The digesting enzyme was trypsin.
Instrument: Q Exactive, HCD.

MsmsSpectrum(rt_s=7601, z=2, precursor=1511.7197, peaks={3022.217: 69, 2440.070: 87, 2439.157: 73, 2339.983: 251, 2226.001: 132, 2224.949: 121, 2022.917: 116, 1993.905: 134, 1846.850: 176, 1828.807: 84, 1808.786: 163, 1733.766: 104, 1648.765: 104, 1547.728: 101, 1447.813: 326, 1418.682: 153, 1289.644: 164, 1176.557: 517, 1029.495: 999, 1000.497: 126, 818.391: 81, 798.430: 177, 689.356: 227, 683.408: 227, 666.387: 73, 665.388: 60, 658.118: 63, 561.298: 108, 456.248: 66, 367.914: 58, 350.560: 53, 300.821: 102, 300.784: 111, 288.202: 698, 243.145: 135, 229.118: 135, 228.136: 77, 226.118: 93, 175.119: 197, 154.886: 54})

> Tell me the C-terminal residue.
R, arginine.

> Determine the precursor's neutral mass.
3021.425 Da [(m/z − 1.00728) × 2].

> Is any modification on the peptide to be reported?
Yes: carbamidomethylation on C12.

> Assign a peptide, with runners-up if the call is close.
DLLNKVDSDTLC[+57.0215]TEEIFPNEGAGTDLR [99%]

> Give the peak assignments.
mz,ion
175.119,y1
229.118,b2
243.145,internal NK
288.202,y2
456.248,b4
561.298,y5
665.388,b6-H2O
666.387,b6-NH3
683.408,b6
689.356,y7
798.430,b7
818.391,y8
1000.497,b9
1029.495,y10
1176.557,y11
1289.644,y12
1418.682,y13
1547.728,y14
1648.765,y15
1733.766,b15
1808.786,y16
1846.850,b16
1993.905,b17
2022.917,y18
2339.983,y21

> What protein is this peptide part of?
NADH-ubiquinone oxidoreductase 75 kDa subunit, mitochondrial (Ndufs1, Q66HF1), residues 356 to 382.

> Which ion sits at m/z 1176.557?
m/z 1176.557 represents y11, namely the last 11 residues (FPNEGAGTDLR), charge 1+.